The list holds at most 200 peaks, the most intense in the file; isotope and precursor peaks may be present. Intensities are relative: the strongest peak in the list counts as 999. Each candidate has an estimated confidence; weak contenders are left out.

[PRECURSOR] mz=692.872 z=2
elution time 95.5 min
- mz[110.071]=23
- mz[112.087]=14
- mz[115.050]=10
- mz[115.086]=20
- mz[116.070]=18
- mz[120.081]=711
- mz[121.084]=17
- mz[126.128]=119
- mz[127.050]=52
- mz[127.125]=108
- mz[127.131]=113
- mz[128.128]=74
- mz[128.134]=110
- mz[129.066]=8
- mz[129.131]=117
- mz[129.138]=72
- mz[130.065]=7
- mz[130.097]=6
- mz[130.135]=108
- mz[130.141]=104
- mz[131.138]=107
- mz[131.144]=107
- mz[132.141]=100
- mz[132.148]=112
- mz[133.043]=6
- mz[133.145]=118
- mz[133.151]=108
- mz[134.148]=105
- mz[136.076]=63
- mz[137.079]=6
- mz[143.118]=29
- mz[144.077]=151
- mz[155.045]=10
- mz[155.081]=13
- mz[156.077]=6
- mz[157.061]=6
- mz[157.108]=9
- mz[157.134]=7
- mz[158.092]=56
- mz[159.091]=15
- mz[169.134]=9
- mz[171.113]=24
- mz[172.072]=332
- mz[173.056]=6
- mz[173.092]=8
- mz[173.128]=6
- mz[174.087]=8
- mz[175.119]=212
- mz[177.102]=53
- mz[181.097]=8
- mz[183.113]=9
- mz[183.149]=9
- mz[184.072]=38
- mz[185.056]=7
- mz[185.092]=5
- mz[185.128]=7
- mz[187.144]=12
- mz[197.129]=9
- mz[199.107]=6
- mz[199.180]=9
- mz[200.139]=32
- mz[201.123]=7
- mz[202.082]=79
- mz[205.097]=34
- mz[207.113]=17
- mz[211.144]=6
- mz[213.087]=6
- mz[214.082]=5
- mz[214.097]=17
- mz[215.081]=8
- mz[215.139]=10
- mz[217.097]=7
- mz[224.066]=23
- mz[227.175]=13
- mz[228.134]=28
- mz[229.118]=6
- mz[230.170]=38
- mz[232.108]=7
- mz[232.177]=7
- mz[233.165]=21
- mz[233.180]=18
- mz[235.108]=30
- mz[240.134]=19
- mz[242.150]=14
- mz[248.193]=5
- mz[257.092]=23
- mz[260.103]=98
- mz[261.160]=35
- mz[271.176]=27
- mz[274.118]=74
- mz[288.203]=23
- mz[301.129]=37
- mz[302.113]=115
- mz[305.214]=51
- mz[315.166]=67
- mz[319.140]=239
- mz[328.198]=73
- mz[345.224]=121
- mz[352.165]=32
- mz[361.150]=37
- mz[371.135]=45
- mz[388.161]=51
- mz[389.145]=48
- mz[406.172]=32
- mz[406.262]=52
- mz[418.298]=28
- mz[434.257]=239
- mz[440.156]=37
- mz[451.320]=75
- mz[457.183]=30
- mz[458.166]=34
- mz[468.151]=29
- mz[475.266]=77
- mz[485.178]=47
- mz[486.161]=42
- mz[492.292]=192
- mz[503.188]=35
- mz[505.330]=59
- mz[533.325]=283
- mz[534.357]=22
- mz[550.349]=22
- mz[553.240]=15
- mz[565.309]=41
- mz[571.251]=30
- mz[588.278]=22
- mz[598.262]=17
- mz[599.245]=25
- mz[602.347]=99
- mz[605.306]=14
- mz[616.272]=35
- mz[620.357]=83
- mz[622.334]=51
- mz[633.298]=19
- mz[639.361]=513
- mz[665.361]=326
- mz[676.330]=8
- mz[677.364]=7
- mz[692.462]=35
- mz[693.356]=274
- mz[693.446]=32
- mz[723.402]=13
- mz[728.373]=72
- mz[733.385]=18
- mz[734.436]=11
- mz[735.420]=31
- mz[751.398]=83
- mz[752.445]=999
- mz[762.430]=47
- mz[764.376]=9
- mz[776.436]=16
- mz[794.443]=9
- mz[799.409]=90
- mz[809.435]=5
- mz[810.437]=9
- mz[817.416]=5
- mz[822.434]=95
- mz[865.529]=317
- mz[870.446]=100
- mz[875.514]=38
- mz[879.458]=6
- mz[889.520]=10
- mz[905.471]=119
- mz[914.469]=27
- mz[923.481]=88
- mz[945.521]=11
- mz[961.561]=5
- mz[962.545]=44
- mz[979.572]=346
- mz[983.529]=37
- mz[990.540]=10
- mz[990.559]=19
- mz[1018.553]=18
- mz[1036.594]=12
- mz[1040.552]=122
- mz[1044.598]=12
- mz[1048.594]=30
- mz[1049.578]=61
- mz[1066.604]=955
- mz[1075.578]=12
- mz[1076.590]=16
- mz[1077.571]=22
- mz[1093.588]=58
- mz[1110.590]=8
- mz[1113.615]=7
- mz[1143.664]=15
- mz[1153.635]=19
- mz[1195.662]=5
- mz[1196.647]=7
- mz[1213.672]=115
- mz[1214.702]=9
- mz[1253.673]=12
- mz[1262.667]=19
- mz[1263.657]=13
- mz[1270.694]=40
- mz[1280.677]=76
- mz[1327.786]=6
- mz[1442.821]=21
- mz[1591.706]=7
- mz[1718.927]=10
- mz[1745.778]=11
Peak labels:
  112.09 imm(R-NH3)
  120.08 imm(F)
  121.08 imm(F) 13C
  126.13 tag reporter
  127.13 tag reporter
  127.13 tag reporter
  128.13 tag reporter
  128.13 tag reporter
  129.13 tag reporter
  129.14 tag reporter
  130.14 tag reporter
  130.14 tag reporter
  131.14 tag reporter
  131.14 tag reporter
  132.14 tag reporter
  132.15 tag reporter
  133.15 tag reporter
  133.15 tag reporter
  134.15 tag reporter
  143.12 int. GL-CO
  144.08 a2
  155.05 b2-NH3
  157.11 y1-H2O
  158.09 y1-NH3
  171.11 int. GL
  172.07 b2
  174.09 int. SN-CO
  175.12 y1
  177.10 int. GF-CO
  184.07 int. SN-H2O
  199.18 int. IL-CO
  200.14 int. NI-CO
  202.08 int. SN
  205.10 int. GF
  207.11 int. FS-CO
  217.10 int. FS-H2O
  227.18 int. IL
  228.13 int. NI
  233.17 int. LF-CO
  235.11 int. FS
  261.16 int. LF
  271.18 y2-NH3
  288.20 y2
  301.13 b3-H2O
  302.11 b3-NH3
  315.17 int. SNI
  319.14 b3
  328.20 y3-NH3
  345.22 y3
  352.17 int. FFG
  388.16 b4-H2O
  389.15 b4-NH3
  406.17 b4
  475.27 y4-NH3
  492.29 y4
  503.19 b5-NH3
  605.31 a6
  616.27 b6-NH3
  622.33 y5-NH3
  633.30 b6
  639.36 y5
  728.37 b7-H2O
  735.42 y6-NH3
  752.45 y6
  865.53 y7
  962.55 y8-NH3
  979.57 y8
  1048.59 y9-H2O
  1049.58 y9-NH3
  1066.60 y9
  1195.66 y10-H2O
  1196.65 y10-NH3
  1213.67 y10
  1253.67 y11-NH3
  1270.69 y11
Candidate: NGFSNILFFGLR
Conf.: 99%
Formula: C66H97N17O16 | Matched intensity: 66% | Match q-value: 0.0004 | Measured neutral mass: 1383.729 Da | Stretches of unproven order: none

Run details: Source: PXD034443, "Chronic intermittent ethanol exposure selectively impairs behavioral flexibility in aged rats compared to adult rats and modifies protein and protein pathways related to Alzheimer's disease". This one is from Rattus norvegicus. Experimental condition: material: hippocampus; time: young adult (8 weeks old at start); tmt mix: ethanol gavage and water gavage rats; fraction: 17. Enzyme used for proteolysis: trypsin. The peptides were measured on Q Exactive HF.